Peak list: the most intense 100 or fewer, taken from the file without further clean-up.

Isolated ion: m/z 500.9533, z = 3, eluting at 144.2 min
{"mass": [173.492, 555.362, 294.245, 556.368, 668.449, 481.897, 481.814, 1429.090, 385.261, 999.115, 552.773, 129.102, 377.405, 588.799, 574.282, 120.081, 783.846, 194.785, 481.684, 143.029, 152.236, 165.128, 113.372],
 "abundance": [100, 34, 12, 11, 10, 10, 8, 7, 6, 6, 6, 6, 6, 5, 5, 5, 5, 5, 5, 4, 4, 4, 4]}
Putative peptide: VSTALSC[Carboxymethyl]LLGLPLR - tentative
What each peak is:
385.261 → y3
555.362 → y5
668.449 → y6
556.368 → y5 iso1

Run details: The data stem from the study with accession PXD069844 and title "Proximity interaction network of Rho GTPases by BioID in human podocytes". The biological source of the sample is Homo sapiens. Sample details: material: immortalized podocytes, streptavidin pulldown. Protease: trypsin. Which instrument? Orbitrap Fusion.